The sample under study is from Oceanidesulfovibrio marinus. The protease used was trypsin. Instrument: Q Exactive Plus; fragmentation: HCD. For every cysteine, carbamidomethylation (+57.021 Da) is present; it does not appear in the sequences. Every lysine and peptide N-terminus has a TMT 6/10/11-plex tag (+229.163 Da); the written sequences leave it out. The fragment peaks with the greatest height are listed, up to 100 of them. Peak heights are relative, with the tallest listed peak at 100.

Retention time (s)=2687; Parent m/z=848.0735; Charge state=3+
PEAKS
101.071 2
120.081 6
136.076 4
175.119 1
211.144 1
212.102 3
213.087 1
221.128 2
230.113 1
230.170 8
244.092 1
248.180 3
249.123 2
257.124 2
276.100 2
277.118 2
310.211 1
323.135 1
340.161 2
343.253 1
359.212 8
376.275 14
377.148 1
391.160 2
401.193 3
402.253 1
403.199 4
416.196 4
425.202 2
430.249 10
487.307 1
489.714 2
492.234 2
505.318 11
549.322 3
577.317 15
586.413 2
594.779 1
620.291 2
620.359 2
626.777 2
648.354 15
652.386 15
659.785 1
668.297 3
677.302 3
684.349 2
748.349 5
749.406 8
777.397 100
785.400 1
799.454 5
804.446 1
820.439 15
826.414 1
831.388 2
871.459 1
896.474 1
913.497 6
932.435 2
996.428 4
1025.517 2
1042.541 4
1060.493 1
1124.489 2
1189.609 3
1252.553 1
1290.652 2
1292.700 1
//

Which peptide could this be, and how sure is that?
{"M[+15.9949]DQQTM[+15.9949]QQTFENFFEK": 0.99}

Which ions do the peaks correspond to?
{"652.39": "y3", "376.28": "y1", "505.32": "y2", "230.17": "tag ion", "913.50": "y5", "120.08": "immonium F", "799.45": "y4", "748.35": "b4", "996.43": "b6", "1042.54": "y6", "1189.61": "y7", "620.29": "b3", "1290.65": "y8", "101.07": "immonium Q", "1124.49": "b7", "932.44": "b6-CH4SO", "492.23": "b2", "684.35": "b4-CH4SO", "391.16": "int FEN", "831.39": "b5-H2O", "1025.52": "y6-NH3", "1060.49": "b7-CH4SO", "896.47": "y5-NH3", "487.31": "y2-H2O", "1252.55": "b8", "377.15": "int QTM[+15.9949]", "785.40": "b5-CH4SO"}

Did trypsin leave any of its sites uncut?
No, none.

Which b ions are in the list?
b2, b3, b4, b6, b7 and b8.

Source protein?
Uncharacterized protein (DQK91_14245, A0A6P1ZEN1), residues 1 to 16.